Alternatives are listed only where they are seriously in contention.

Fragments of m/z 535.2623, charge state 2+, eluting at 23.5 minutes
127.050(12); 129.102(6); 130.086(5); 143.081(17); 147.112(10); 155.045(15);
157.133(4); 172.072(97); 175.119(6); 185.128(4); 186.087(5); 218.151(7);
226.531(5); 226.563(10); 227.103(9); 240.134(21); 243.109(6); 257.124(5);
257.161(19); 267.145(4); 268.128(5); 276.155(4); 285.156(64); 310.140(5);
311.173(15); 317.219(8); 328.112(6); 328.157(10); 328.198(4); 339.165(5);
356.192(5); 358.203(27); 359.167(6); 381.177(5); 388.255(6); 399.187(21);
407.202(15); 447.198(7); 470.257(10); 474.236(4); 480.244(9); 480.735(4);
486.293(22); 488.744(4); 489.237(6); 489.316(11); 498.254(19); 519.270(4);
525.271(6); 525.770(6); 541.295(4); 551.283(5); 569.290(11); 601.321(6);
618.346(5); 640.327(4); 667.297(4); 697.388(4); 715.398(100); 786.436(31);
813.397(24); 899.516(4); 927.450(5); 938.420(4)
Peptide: AANPDDPLEK
ID confidence: very likely, 90%
Modified residues: none
Explained intensity: 15%
Bond coverage: 6 of 9
From protein: SURF4-domain-containing protein (FOMPIDRAFT_1025053, S8DWD9)
Order not fixed by the main ion series: P4-D5, P7-L8
Ion assignments:
- 813.397: y7
- 486.293: y4
- 143.081: b2
- 407.202: y7++
- 147.112: y1
- 601.321: y5
- 129.102: y1-H2O
- 257.124: b3
- 130.086: y1-NH3
- 927.450: y8
- 276.155: y2
Probable second peptide in the scan: GNLAPETAVAK (2+), giving b2 172.072, y2 218.151, b3 285.156, y3 317.219, b4 356.192, y4 388.255, y6 618.346, y7 715.398, y8 786.436, y9 899.516

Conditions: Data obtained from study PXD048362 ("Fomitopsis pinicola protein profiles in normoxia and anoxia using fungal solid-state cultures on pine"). The sample was sourced from Fomitopsis pinicola. The digesting enzyme was trypsin. These spectra were measured on Orbitrap Exploris 480.